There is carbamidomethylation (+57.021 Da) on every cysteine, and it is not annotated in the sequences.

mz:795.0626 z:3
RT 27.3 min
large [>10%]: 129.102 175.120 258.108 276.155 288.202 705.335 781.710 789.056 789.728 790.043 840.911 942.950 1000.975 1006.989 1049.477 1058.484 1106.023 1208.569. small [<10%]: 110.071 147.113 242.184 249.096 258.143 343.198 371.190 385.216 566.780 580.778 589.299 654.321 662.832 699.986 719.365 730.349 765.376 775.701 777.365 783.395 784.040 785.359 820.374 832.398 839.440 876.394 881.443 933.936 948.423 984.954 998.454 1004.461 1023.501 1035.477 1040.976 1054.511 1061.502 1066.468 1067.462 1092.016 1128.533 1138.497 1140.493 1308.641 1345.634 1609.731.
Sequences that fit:
* EGALKPVAVNREDQGLEADDEK - 90%
Molecular formula: C99H163N29O39
Precursor mass error: -0.1 ppm
Cleavages seen: 8 of 21
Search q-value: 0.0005
Order not fixed by the main ion series: E1-A3, P6-D13, G15-L16, E17-D20
Labelled peaks: y1 (147.113), y2 (276.155), y8 (876.394), y9 (1004.461), y17^2 (942.950), y18^2 (1006.989), b3 (258.108), b4 (371.190), b16^2 (839.440), b20^2 (1054.511), y1-H2O (129.102), y2-H2O (258.143), y17-H2O^2 (933.936), a4 (343.198), p-H2O^3 (789.056)

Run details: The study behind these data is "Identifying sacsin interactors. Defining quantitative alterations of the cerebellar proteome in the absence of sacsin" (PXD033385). Species in the dataset: Homo sapiens and Mus musculus. Recorded for this sample: strain: C57BL/6; material: cerebellum; genotype: wild type; extract: whole tissue lysate (8 M urea); method: Orbitrap Exploris 480. Proteins were proteolysed with trypsin. Dissociation method: HCD.